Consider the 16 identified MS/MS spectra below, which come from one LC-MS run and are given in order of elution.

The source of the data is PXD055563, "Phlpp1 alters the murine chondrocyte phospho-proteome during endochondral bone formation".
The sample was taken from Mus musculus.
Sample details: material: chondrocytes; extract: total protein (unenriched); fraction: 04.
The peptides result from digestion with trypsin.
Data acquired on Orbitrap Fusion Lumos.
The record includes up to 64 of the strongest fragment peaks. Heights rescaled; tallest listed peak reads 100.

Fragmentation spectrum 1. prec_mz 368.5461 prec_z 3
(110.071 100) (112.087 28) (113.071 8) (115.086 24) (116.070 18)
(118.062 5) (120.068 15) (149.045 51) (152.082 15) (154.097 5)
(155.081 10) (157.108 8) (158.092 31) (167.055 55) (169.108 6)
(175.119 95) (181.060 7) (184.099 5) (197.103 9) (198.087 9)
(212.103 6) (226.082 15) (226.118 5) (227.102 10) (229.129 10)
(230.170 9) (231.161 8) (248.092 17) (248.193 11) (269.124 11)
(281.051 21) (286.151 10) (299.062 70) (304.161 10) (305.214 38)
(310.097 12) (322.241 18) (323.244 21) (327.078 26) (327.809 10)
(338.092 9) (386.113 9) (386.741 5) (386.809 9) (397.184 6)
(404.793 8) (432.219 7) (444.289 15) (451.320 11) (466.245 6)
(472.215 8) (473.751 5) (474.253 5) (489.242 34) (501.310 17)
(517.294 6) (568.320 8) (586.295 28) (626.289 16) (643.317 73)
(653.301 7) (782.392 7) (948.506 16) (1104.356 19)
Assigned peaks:
175.12 y1+ +R
304.16 y2+ +E
432.22 y3+ +Q
489.24 y4+ +G
586.30 y5+ +P
643.32 y6+ +G
231.16 b1++ +[+304.2071]-R
157.11 y1-H2O+
158.09 y1-NH3+
286.15 y2-H2O+
472.22 y4-NH3+
626.29 y6-NH3+
501.31 b2-NH3+
212.10 internal GPG
112.09 imm(R-NH3)
305.21 intact tag
Proposed sequence: [+304.2071]-RGPGQER - very high, 99%
Elemental formula: C39[13C]7H79N15[15N]2O14 | Calculated mass: 1102.6168 Da | Cleavages seen: 6 of 6 | Neutral mass: 1102.616 Da | Order not shown by the fragments: none

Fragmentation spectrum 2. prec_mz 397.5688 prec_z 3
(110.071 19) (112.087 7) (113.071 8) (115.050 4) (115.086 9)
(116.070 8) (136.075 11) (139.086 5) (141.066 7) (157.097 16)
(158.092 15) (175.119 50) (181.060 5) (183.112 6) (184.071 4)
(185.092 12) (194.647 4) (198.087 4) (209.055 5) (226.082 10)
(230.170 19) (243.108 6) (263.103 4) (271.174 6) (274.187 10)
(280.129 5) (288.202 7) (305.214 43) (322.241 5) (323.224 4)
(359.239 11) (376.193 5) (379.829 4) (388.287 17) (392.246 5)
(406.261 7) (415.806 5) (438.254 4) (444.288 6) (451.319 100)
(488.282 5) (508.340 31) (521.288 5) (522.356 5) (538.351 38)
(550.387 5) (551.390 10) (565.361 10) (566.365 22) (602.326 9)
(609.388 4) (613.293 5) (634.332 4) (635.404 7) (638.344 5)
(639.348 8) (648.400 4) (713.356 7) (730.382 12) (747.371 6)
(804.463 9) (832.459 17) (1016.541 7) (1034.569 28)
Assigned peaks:
175.12 y1+ +R
288.20 y2+ +I
359.24 y3+ +A
488.28 y4+ +E
602.33 y5+ +N
730.38 y6+ +Q
832.46 b4+
158.09 y1-NH3+
271.17 y2-NH3+
713.36 y6-NH3+
804.46 a4+
112.09 imm(R-NH3)
305.21 intact tag
Proposed sequence: [+304.2071]-RQNEAIR - very high, 99%
Elemental formula: C43[13C]7H88N16[15N]2O15 | Calculated mass: 1189.6852 Da | Cleavages seen: 6 of 6 | Neutral mass: 1189.685 Da | Order not shown by the fragments: none

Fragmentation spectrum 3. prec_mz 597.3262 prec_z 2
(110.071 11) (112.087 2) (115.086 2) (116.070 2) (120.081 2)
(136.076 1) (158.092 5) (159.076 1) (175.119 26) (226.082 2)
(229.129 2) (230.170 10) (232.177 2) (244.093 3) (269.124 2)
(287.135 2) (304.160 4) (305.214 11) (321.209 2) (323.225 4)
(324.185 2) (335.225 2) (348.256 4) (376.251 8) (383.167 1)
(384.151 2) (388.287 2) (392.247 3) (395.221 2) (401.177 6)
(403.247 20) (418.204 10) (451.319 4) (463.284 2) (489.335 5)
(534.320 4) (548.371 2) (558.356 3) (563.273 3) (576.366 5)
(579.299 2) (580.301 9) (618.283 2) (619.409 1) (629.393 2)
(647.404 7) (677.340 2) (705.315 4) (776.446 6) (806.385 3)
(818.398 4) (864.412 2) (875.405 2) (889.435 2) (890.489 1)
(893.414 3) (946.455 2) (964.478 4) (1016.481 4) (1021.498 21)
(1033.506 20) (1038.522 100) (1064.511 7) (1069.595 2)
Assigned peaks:
175.12 y1+ +R
304.16 y2+ +E
418.20 y3+ +N
618.28 y5+ +AE
705.32 y6+ +S
818.40 y7+ +I
376.25 b1+ +[+304.2071]-A
489.34 b2+ +I
576.37 b3+ +S
647.40 b4+ +A
776.45 b5+ +E
890.49 b6+ +N
158.09 y1-NH3+
287.14 y2-NH3+
401.18 y3-NH3+
558.36 b3-H2O+
629.39 b4-H2O+
348.26 a1+
548.37 a3+
619.41 a4+
112.09 imm(R-NH3)
305.21 intact tag
Proposed sequence: [+304.2071]-AISAENER - very high, 99%
Elemental formula: C43[13C]7H85N13[15N]2O18 | Calculated mass: 1192.6373 Da | Cleavages seen: 7 of 7 | Neutral mass: 1192.638 Da | Order not shown by the fragments: none

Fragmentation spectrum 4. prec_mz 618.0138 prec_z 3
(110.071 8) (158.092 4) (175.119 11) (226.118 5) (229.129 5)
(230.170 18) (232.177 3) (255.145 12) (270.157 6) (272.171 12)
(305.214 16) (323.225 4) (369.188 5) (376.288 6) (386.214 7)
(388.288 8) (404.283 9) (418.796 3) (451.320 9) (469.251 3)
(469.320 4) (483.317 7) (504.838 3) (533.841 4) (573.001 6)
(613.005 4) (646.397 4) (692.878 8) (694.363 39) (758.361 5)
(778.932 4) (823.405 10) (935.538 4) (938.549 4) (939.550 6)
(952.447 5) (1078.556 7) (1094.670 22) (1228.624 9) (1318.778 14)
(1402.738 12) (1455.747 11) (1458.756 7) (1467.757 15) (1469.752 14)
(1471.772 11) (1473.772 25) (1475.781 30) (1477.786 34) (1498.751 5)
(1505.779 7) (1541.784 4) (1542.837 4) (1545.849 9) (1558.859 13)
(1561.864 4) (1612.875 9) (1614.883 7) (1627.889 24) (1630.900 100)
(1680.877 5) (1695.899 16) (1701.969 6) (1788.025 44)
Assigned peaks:
175.12 y1+ +R
272.17 y2+ +P
386.21 y3+ +N
758.36 y6+ +PQM[+15.9949]
404.28 b1+ +[+304.2071]-V
418.80 b2++ +K[+304.2071]
483.32 b3++ +E
1094.67 b4+ +E
158.09 y1-NH3+
255.15 y2-NH3+
369.19 y3-NH3+
469.25 y4-CH4SO+
694.36 y6-CH4SO+
823.41 y7-CH4SO+
952.45 y8-CH4SO+
376.29 a1+
305.21 intact tag
Proposed sequence: [+304.2071]-VK[+304.2071]EEPQM[+15.9949]NPR - high, 90%
Elemental formula: C67[13C]14H136N18[15N]4O24S | Calculated mass: 1851.0170 Da | Cleavages seen: 7 of 9 | Neutral mass: 1851.020 Da | Order not shown by the fragments: P5-M7

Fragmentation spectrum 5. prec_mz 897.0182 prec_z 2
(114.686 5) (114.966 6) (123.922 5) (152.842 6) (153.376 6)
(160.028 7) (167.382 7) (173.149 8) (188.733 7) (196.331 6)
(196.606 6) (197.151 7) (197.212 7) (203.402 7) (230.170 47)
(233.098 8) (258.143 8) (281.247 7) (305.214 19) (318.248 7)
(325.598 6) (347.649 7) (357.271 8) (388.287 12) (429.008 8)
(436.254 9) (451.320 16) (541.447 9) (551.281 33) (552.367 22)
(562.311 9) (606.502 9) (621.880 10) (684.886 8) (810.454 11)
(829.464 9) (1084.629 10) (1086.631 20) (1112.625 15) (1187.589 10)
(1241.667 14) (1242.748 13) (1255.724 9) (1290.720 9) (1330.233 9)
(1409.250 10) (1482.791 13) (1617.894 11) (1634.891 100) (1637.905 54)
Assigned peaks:
451.32 y1+ +K[+304.2071]
552.37 y2+ +T
810.45 y4+ +EE
1242.75 y5+ +K[+304.2071]
621.88 y5++
436.25 b1+ +[+304.2071]-M
551.28 b2+ +D
1112.63 b4+ +K[+304.2071]E
1241.67 b5+ +E
1084.63 a4+
305.21 intact tag
Proposed sequence: [+304.2071]-MDK[+304.2071]EETK[+304.2071] - very high, 99%
Elemental formula: C59[13C]21H136N12[15N]6O24S | Calculated mass: 1792.0222 Da | Cleavages seen: 6 of 6 | Neutral mass: 1792.022 Da | Order not shown by the fragments: none

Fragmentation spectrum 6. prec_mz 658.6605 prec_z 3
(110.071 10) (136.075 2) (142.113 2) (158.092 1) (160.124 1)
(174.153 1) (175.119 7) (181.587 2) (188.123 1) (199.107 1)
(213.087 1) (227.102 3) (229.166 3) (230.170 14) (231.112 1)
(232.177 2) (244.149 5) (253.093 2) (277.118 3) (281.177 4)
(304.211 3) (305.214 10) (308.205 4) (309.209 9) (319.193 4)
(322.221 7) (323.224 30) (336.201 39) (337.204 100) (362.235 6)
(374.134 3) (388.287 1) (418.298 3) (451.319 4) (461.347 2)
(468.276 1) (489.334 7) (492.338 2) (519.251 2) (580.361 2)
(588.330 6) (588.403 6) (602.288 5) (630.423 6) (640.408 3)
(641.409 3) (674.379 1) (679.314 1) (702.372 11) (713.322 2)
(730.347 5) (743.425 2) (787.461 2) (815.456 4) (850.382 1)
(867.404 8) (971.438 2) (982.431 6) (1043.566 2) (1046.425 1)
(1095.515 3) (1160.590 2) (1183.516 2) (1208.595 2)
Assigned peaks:
175.12 y1+ +R
519.25 y4+ +NTE
1046.43 y8+
362.24 b1+ +[+304.2071]-G
588.33 b3+ +PE
702.37 b4+ +N
815.46 b5+ +L
1043.57 b7+ +LD
158.09 y1-NH3+
602.29 y5-CH4SO+
730.35 y6-CH4SO+
867.40 y7-CH4SO+
982.43 y8-CH4SO+
1095.52 y9-CH4SO+
1208.60 y10-CH4SO+
674.38 a4+
787.46 a5+
110.07 imm(H)
305.21 intact tag
Proposed sequence: [+304.2071]-GPENLLDHQM[+15.9949]NTER - high, 90%
Elemental formula: C75[13C]7H133N23[15N]2O29S | Calculated mass: 1972.9597 Da | Cleavages seen: 8 of 13 | Neutral mass: 1972.960 Da | Order not shown by the fragments: P2-E3, H8-M10, N11-E13

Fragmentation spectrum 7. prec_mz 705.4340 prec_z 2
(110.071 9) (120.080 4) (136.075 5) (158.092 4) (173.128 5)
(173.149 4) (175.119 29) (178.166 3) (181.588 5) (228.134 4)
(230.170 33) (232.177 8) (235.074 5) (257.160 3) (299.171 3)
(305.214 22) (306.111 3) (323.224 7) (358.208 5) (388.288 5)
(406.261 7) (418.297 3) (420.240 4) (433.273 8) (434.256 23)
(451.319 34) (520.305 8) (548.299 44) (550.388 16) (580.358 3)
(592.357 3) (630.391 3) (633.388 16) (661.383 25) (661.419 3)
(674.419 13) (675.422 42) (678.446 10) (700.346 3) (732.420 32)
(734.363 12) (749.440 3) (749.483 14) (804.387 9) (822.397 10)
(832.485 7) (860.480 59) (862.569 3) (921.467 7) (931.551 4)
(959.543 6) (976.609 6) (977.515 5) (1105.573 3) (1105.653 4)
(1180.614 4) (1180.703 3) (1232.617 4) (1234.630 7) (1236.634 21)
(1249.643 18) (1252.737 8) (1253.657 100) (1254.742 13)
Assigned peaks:
451.32 y1+ +K[+304.2071]
550.39 y2+ +V
678.45 y3+ +Q
749.48 y4+ +A
862.57 y5+ +I
976.61 y6+ +N
434.26 b1+ +[+304.2071]-E
548.30 b2+ +N
661.38 b3+ +I
732.42 b4+ +A
860.48 b5+ +Q
959.54 b6+ +V
661.42 y3-NH3+
406.26 a1+
520.31 a2+
633.39 a3+
832.49 a5+
931.55 a6+
299.17 internal NIA
305.21 intact tag
Proposed sequence: [+304.2071]-ENIAQVK[+304.2071] - very high, 99%
Elemental formula: C50[13C]14H110N12[15N]4O18 | Calculated mass: 1408.8535 Da | Cleavages seen: 6 of 6 | Neutral mass: 1408.853 Da | Order not shown by the fragments: none

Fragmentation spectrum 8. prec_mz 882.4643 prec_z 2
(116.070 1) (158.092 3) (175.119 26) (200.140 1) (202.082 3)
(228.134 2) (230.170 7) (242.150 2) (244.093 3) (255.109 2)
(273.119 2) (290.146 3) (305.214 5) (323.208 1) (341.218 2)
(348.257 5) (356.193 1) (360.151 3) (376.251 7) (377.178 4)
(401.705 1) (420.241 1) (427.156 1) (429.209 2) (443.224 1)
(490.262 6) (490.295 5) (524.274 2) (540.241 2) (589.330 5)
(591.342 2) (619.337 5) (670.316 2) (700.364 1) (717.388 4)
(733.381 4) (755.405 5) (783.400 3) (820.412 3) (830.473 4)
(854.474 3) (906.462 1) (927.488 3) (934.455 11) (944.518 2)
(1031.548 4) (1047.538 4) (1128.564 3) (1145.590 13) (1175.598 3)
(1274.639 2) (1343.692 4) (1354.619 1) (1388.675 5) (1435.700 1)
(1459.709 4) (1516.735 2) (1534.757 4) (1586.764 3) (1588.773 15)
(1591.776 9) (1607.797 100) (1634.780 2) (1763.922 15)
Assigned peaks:
175.12 y1+ +R
290.15 y2+ +D
377.18 y3+ +S
490.26 y4+ +L
589.33 y5+ +V
717.39 y6+ +Q
830.47 y7+ +I
944.52 y8+ +N
1031.55 y9+ +S
1145.59 y10+ +N
1274.64 y11+ +E
1388.68 y12+ +N
376.25 b1+ +[+304.2071]-A
490.30 b2+ +N
619.34 b3+ +E
733.38 b4+ +N
820.41 b5+ +S
934.46 b6+ +N
1047.54 b7+ +I
1175.60 b8+ +Q
158.09 y1-NH3+
273.12 y2-NH3+
360.15 y3-NH3+
700.36 y6-NH3+
927.49 y8-NH3+
1128.56 y10-NH3+
348.26 a1+
591.34 a3+
906.46 a6+
1763.92 precursor+
341.22 internal IQV
356.19 internal NIQ
429.21 internal NSNI
443.22 internal SNIQ
305.21 intact tag
Proposed sequence: [+304.2071]-ANENSNIQVLSDR - very high, 99%
Elemental formula: C66[13C]7H123N21[15N]2O27 | Calculated mass: 1762.9134 Da | Cleavages seen: 12 of 12 | Neutral mass: 1762.914 Da | Order not shown by the fragments: none

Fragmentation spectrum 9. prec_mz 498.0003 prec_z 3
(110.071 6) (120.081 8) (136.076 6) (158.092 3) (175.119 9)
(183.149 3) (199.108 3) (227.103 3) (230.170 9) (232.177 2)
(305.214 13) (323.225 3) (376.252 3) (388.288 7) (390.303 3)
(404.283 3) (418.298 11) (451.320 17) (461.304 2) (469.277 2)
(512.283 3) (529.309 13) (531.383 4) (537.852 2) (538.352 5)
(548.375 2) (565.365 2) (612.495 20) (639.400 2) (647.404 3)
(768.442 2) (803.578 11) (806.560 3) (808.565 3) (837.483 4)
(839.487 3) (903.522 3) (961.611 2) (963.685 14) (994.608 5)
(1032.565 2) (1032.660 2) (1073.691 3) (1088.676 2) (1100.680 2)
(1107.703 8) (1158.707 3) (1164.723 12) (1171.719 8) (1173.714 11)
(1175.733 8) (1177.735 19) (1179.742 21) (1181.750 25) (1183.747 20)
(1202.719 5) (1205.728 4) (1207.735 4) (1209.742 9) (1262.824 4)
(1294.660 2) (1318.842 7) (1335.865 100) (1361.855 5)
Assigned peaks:
175.12 y1+ +R
529.31 y5+
961.61 y6+ +K[+304.2071]
537.85 y7++ +L
418.30 b1+ +[+304.2071]-L
531.38 b2+ +L
963.69 b3+ +K[+304.2071]
158.09 y1-NH3+
512.28 y5-NH3+
390.30 a1+
305.21 intact tag
Proposed sequence: [+304.2071]-LLK[+304.2071]PISGR - high, 90%
Elemental formula: C56[13C]14H124N14[15N]4O16 | Calculated mass: 1490.9794 Da | Cleavages seen: 4 of 7 | Neutral mass: 1490.979 Da | Order not shown by the fragments: P4-G7

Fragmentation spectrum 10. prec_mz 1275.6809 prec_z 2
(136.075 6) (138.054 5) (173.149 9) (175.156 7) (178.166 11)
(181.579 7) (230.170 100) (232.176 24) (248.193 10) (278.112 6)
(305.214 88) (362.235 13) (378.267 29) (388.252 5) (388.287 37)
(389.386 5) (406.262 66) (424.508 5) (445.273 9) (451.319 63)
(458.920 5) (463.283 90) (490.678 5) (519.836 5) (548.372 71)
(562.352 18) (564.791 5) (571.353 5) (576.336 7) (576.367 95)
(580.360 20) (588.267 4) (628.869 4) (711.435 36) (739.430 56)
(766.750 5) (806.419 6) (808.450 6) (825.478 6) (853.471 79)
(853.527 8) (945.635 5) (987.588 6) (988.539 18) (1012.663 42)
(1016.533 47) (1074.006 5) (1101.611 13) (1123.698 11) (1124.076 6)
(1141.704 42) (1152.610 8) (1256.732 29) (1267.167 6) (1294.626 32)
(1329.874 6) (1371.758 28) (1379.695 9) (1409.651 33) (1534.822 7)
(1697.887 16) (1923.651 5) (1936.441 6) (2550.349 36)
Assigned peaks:
451.32 y1+ +K[+304.2071]
580.36 y2+ +E
1012.66 y3+ +K[+304.2071]
1141.70 y4+ +E
1256.73 y5+ +D
1371.76 y6+ +D
1534.82 y7+ +Y
1697.89 y8+ +Y
406.26 b1+ +[+304.2071]-T
463.28 b2+ +G
576.37 b3+ +L
739.43 b4+ +Y
853.47 b5+ +N
1016.53 b6+ +Y
1294.63 b8+ +YD
1409.65 b9+ +D
562.35 y2-H2O+
1123.70 y4-H2O+
445.27 b2-H2O+
378.27 a1+
548.37 a3+
711.44 a4+
825.48 a5+
988.54 a6+
1267.17 precursor-NH3++
2550.35 precursor+
278.11 internal YN
806.42 internal DEK[+304.2071]E
136.08 imm(Y)
305.21 intact tag
Proposed sequence: [+304.2071]-TGLYNYYDDEK[+304.2071]EK[+304.2071] - very high, 99%
Elemental formula: C97[13C]21H179N19[15N]6O36 | Calculated mass: 2549.3471 Da | Cleavages seen: 12 of 12 | Neutral mass: 2549.347 Da | Order not shown by the fragments: none

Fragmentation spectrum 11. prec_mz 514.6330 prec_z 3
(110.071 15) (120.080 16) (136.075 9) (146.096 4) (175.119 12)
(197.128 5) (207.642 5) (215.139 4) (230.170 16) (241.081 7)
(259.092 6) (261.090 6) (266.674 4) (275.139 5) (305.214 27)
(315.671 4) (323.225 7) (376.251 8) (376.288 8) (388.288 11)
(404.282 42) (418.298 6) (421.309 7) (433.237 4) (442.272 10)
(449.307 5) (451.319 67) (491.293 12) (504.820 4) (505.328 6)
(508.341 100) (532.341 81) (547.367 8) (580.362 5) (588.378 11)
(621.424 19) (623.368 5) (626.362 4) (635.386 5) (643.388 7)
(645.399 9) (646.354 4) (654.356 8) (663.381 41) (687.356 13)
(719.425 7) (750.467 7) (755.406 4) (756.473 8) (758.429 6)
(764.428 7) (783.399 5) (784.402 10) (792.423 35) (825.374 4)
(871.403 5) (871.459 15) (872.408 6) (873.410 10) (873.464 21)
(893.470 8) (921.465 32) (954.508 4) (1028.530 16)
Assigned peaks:
451.32 y1+ +K[+304.2071]
508.34 y2+ +G
621.42 y3+ +L
750.47 y4+ +E
404.28 b1+ +[+304.2071]-V
532.34 b2+ +Q
663.38 b3+ +M
792.42 b4+ +E
921.47 b5+ +E
646.35 b3-NH3+
376.29 a1+
635.39 a3+
764.43 a4+
893.47 a5+
241.08 internal EE-H2O
259.09 internal EE
261.09 internal ME
305.21 intact tag
Proposed sequence: [+304.2071]-VQMEELGK[+304.2071] - very high, 99%
Elemental formula: C55[13C]14H118N12[15N]4O20S | Calculated mass: 1540.8780 Da | Cleavages seen: 7 of 7 | Neutral mass: 1540.877 Da | Order not shown by the fragments: none

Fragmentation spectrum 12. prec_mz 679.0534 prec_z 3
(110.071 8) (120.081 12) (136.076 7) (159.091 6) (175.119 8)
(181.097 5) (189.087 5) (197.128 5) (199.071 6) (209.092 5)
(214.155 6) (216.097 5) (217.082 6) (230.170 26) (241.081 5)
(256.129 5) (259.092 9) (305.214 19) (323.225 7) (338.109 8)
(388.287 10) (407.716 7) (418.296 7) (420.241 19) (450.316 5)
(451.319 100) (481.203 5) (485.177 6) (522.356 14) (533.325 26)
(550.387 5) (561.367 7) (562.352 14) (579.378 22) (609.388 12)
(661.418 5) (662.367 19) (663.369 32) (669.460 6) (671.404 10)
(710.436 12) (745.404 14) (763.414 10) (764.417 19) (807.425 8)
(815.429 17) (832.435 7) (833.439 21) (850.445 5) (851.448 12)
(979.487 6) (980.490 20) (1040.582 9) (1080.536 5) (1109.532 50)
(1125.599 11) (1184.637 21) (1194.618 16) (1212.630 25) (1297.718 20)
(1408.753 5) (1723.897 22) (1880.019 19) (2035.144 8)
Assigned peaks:
451.32 y1+ +K[+304.2071]
522.36 y2+ +A
609.39 y3+ +S
710.44 y4+ +T
1125.60 b7+
1212.63 b8+ +S
807.43 b4-NH3+
1194.62 b8-H2O+
1408.75 b10-H2O+
1184.64 a8+
2035.14 precursor+
120.08 imm(F)
305.21 intact tag
Proposed sequence: [+304.2071]-REFSPFGSITSAK[+304.2071] - very high, 99%
Elemental formula: C80[13C]14H149N19[15N]4O26 | Calculated mass: 2034.1395 Da | Cleavages seen: 6 of 12 | Neutral mass: 2034.138 Da | Order not shown by the fragments: R1-G7
Probable second peptide in the scan: [+304.2071]-DIETSEEMLTQK[+304.2071], 3+, precursor 678.03. Ions: b2+ 533.33, y2+ 579.38, b3+ 662.37, b4+ 763.41, b5+ 850.45, b6+ 979.49

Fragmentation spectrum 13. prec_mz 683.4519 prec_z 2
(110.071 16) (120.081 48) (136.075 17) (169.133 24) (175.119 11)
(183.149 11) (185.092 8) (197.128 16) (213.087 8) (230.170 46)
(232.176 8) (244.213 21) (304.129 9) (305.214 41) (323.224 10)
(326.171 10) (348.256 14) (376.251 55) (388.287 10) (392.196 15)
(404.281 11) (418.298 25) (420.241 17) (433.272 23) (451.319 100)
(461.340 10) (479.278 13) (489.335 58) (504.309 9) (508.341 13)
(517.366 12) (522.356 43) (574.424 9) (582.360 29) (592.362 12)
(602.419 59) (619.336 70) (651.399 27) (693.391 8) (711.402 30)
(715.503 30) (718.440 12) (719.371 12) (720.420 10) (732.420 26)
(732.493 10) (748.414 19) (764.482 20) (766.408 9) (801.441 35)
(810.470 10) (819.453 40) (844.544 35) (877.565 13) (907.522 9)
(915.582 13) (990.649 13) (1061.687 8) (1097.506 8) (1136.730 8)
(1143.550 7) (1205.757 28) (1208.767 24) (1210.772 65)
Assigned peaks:
451.32 y1+ +K[+304.2071]
522.36 y2+ +A
651.40 y3+ +E
764.48 y4+ +L
877.57 y5+ +L
990.65 y6+ +L
376.25 b1+ +[+304.2071]-A
489.34 b2+ +L
602.42 b3+ +L
715.50 b4+ +L
844.54 b5+ +E
915.58 b6+ +A
348.26 a1+
461.34 a2+
574.42 a3+
305.21 intact tag
Proposed sequence: [+304.2071]-ALLLEAK[+304.2071] - very high, 99%
Elemental formula: C51[13C]14H114N10[15N]4O16 | Calculated mass: 1364.8888 Da | Cleavages seen: 6 of 6 | Neutral mass: 1364.889 Da | Order not shown by the fragments: none

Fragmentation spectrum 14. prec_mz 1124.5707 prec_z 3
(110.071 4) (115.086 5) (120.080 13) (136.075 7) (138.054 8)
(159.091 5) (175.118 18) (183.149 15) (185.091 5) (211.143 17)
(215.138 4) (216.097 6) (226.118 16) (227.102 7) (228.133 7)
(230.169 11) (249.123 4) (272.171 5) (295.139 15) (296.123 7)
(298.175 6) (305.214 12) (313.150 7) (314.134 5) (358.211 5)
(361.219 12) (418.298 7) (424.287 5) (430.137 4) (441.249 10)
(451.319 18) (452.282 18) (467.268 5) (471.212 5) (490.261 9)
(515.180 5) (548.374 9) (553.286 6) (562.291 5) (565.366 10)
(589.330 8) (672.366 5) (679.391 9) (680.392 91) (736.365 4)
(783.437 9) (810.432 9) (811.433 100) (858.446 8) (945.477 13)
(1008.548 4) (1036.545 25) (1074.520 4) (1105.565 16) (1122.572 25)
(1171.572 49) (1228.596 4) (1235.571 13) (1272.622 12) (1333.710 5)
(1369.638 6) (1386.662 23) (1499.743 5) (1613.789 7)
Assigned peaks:
175.12 y1+ +R
361.22 y3+ +SV
490.26 y4+ +E
589.33 y5+ +V
736.37 y6+ +M[+15.9949]
1235.57 y10+
452.28 b1+ +[+304.2071]-F
565.37 b2+ +L
680.39 b3+ +D
811.43 b4+ +M
1036.55 b6+ +PQ
1333.71 b9+ +SPL
672.37 y6-CH4SO+
858.45 y7-CH4SO+
945.48 y8-CH4SO+
1074.52 y9-CH4SO+
1171.57 y10-CH4SO+
1386.66 y12-CH4SO+
1499.74 y13-CH4SO+
1613.79 y14-CH4SO+
1272.62 y22-NH3++
1105.57 b7-H2O+
424.29 a1+
783.44 a4+
1008.55 a6+
183.15 internal PL-CO
185.09 internal SP
211.14 internal PL
215.14 internal TL
216.10 internal QS
226.12 internal PQ
227.10 internal PE
228.13 internal LN
249.12 internal FT
295.14 internal PQS-H2O
296.12 internal PES-H2O
298.18 internal SPL
313.15 internal PQS
314.13 internal PES
358.21 internal PLF
120.08 imm(F)
159.09 imm(W)
305.21 intact tag
Proposed sequence: [+304.2071]-FLDMPQSPLFTLNLNTPESWM[+15.9949]VESVR - high, 90%
Elemental formula: C146[13C]7H236N34[15N]2O45S2 | Calculated mass: 3370.6902 Da | Cleavages seen: 12 of 25 | Neutral mass: 3370.690 Da | Order not shown by the fragments: P5-Q6, S7-L9, F10-T16, P17-W20, S24-V25

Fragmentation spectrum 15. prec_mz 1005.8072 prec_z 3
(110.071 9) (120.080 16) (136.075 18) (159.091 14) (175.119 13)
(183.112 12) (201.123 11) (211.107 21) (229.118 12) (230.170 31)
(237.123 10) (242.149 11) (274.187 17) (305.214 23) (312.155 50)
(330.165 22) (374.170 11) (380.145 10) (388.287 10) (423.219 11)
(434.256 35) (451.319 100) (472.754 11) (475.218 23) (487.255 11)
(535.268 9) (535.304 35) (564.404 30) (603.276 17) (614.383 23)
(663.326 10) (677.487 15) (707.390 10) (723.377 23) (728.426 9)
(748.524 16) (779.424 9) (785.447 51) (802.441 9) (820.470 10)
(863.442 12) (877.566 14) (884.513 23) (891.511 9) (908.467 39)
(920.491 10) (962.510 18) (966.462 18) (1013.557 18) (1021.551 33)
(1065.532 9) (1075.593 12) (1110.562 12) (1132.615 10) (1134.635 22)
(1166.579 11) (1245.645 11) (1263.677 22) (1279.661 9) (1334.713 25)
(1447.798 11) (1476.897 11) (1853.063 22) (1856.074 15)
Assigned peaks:
451.32 y1+ +K[+304.2071]
614.38 y2+ +Y
728.43 y3+ +N
785.45 y4+ +G
884.51 y5+ +V
1013.56 y6+ +E
229.12 b2+ +[+42.0106]-SV
330.17 b3+ +T
211.11 b2-H2O+
312.16 b3-H2O+
475.22 b4-H2O+
201.12 a2+
380.15 internal TYD
120.08 imm(F)
136.08 imm(Y)
159.09 imm(W)
305.21 intact tag
Proposed sequence: [+42.0106]-SVTYDDSVGVEVSSDSFWEVGNYK[+304.2071] - high, 90%
Elemental formula: C128[13C]7H196N28[15N]2O48 | Calculated mass: 3014.3994 Da | Cleavages seen: 8 of 23 | Neutral mass: 3014.400 Da | Order not shown by the fragments: S1-V2, Y4-W18

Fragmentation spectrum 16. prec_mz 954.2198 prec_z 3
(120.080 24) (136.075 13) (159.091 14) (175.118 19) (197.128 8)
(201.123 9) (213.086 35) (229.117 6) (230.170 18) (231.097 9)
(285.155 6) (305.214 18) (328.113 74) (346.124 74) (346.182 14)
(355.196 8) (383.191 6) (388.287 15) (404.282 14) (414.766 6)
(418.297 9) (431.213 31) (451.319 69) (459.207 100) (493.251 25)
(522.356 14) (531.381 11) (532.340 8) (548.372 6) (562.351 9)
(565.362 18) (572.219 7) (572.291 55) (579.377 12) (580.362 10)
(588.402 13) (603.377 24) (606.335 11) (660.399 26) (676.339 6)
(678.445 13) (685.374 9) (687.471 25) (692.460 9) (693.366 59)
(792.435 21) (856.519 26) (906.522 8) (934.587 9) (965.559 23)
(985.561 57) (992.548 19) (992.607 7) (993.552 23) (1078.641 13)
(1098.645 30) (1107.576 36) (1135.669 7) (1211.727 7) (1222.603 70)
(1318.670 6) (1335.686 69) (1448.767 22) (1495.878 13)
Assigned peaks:
451.32 y1+ +K[+304.2071]
565.36 y2+ +N
678.45 y3+ +L
992.61 y6+ +SNL
532.34 b2+ +[+304.2071]-NL
603.38 b3+ +A
660.40 b4+ +G
856.52 b6+ +PV
985.56 b7+ +E
1098.65 b8+ +I
1211.73 b9+ +I
1495.88 b12+ +GNI
285.16 internal IGN
383.19 internal GPVE
305.21 intact tag
Proposed sequence: [+304.2071]-NLAGPVEIIGNIMEISNLLNK[+304.2071] - very high, 98%
Elemental formula: C115[13C]14H220N28[15N]4O37S | Calculated mass: 2859.6389 Da | Cleavages seen: 12 of 20 | Neutral mass: 2859.638 Da | Order not shown by the fragments: N1-L2, P5-V6, G10-I12, M13-I15, S16-L18